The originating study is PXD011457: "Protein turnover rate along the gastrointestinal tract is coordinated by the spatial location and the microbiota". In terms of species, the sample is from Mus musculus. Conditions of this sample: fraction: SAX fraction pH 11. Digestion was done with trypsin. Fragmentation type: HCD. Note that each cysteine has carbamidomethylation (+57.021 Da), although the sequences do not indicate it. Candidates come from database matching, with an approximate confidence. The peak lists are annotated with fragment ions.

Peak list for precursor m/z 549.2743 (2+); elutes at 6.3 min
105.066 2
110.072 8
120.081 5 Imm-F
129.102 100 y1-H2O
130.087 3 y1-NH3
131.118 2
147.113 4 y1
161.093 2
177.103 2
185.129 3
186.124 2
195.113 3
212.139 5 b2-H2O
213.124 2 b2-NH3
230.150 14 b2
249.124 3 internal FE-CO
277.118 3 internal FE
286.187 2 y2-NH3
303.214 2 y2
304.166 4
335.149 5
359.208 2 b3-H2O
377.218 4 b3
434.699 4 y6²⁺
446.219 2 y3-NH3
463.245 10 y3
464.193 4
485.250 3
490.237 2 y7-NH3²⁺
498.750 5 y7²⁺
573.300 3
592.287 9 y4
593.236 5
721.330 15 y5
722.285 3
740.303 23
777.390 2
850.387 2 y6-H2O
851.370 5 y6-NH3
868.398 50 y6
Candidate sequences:
1. TKFEECRK | 99%
Elemental formula: C46H76N14O15S | Calculated mass: 1096.5335 Da | Intensity explained: 77% | Source protein: Ran-specific GTPase-activating protein (Ranbp1, P34022) | Residues: 153-160 | Taxon: Mus musculus | Measured neutral mass: 1096.534 Da